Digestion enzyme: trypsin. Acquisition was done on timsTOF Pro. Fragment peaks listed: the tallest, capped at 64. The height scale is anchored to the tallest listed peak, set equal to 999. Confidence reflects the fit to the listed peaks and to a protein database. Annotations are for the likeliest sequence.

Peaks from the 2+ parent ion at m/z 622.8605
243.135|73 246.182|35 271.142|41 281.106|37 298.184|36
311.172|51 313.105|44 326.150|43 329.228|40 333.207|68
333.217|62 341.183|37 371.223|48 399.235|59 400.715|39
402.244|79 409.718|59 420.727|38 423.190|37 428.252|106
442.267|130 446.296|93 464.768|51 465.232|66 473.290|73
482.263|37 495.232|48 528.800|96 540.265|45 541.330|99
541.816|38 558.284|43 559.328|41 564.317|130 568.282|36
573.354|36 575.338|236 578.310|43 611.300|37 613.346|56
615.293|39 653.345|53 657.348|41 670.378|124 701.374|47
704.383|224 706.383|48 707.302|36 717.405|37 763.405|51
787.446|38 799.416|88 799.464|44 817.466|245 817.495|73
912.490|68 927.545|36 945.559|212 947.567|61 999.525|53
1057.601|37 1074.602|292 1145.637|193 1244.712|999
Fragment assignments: {"y2 +VK": 246.182, "y3 +S": 333.217, "y4 +L": 446.296, "y5 +E": 575.338, "y6 +E": 704.383, "y7 +L": 817.466, "y8 +K": 945.559, "y8^2": 473.290, "y9 +E": 1074.602, "y10 +A": 1145.637, "b4": 428.252, "b5 +L": 541.330, "b6 +E": 670.378, "b7 +E": 799.416, "b8 +L": 912.490, "b9 +S": 999.525, "y7-H2O": 799.464, "y8-H2O": 927.545, "y8-NH3^2": 464.768, "y9-H2O^2": 528.800, "y10-H2O^2": 564.317, "b6-NH3": 653.345, "parent": 1244.712, "LE internal": 243.135, "AEKL internal": 442.267}
Matches:
1. VAEKLEELSVK | 99%
Molecular formula: C55H97N13O19
Error: +3.3 ppm
Share of listed intensity explained: 68%
Measured neutral mass: 1243.706 Da
Residues whose order the peaks leave open: V10-K11